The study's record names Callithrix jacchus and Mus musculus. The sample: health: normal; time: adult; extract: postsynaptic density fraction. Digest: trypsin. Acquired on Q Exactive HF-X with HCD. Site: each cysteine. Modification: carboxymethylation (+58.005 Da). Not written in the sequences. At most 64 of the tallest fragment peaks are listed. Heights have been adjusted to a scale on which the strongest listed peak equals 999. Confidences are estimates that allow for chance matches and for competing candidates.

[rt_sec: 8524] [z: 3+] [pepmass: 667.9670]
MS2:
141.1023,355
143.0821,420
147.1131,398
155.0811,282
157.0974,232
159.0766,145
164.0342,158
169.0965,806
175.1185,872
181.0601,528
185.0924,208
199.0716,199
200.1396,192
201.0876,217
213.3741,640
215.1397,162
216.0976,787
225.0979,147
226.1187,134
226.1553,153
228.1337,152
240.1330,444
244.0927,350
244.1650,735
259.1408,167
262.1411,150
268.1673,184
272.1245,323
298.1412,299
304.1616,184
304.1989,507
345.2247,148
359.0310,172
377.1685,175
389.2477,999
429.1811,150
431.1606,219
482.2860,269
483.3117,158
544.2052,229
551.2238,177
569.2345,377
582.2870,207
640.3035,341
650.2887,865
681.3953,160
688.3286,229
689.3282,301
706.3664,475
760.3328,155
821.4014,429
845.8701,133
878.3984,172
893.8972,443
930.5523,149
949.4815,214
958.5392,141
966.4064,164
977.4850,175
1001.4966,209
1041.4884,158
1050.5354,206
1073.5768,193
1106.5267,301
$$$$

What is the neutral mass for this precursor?
A neutral mass of 2000.879 Da follows from (m/z − 1.00728) × 3.

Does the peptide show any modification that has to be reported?
Yes, as follows: deamidation on N7.

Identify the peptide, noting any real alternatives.
SQPGLCN[+0.9840]MYKDSHHAVR
Est. probability: 90%

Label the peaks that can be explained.
y1 at 175.1185, b2-17 at 199.0716, b2 at 216.0976, internal PGL at 268.1673, y3 at 345.2247, internal PGLC at 429.1811, y4 at 482.2860, internal PGLCN[+0.9840] at 544.2052, y6 at 706.3664, y12^2+ at 760.3328, y7 at 821.4014, y15^2+ at 893.8972, y8 at 949.4815

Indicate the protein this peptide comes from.
Myelin basic protein (MBP, A0A5F4WE24, Callithrix jacchus), residues 209 to 225.

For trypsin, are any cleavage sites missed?
Number missed: 1, directly after K10.

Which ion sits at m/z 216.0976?
m/z 216.0976 is b2: the first 2 residues (SQ), charge 1+.